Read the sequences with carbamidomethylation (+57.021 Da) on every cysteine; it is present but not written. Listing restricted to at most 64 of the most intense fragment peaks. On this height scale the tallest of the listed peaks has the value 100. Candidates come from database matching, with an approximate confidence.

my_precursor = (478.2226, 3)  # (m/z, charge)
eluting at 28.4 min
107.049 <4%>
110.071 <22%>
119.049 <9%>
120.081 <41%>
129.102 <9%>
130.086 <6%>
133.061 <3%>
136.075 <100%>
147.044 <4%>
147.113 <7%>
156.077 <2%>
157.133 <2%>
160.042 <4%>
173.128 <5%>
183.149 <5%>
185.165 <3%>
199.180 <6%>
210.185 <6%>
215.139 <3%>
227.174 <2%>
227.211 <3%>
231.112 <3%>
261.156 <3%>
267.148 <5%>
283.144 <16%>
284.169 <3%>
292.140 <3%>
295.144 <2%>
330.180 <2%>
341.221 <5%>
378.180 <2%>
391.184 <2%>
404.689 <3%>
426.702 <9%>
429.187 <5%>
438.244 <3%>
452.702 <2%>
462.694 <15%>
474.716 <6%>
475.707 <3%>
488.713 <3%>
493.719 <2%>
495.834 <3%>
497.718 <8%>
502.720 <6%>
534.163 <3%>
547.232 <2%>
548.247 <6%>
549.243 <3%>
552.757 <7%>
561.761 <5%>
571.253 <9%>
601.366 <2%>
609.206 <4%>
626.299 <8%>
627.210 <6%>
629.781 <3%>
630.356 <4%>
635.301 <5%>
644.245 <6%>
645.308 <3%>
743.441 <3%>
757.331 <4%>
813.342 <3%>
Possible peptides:
* YFFTVIDAPGHK plus a calcium ion in place of two protons (+37.947 Da), site not determined [40%]
Measured neutral mass: 1431.646 Da
Assignments: 136.075 immonium Y, 120.081 immonium F, 110.071 immonium H, 283.144 a2, 129.102 y1-18, 626.299 y11-18(2+), 552.757 y10-18(2+), 147.113 y1, 130.086 y1-17, 644.245 y6-18, 267.148 y2-17, 561.761 y10(2+), 635.301 y11(2+), 429.187 y8-17(2+), 757.331 y7-18, 438.244 y4, 292.140 int PGH, 284.169 y2, 295.144 int FF

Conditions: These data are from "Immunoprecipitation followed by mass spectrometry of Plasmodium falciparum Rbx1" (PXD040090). The biological material was derived from Plasmodium falciparum 3D7. Conditions of this sample: genotype: episomal PfRbx1-myc expression; treatment: Myc-Trap immunoprecipitation; extract: anti-Myc immunoprecipitate eluate. Enzyme used for proteolysis: trypsin. Instrument used: Q Exactive HF. Fragmentation used: HCD.